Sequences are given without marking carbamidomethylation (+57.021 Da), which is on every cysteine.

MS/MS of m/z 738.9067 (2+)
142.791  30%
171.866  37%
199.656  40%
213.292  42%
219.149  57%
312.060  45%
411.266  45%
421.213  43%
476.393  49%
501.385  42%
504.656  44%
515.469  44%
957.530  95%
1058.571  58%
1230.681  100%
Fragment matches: 957.530 (y9), 1058.571 (y10), 1230.681 (y12), 219.149 (a2)
Candidate: FVATTGDEIVLVGR [0.60]
Measured neutral mass: 1475.799 Da

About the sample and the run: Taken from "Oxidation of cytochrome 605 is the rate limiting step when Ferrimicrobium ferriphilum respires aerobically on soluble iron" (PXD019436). Sample source (organism): Ferrimicrobium acidiphilum DSM 19497. Recorded for this sample: strain: DSM 19497; material: cells. The proteins underwent trypsin digestion. The instrument was Orbitrap Fusion, and the fragmentation method was HCD.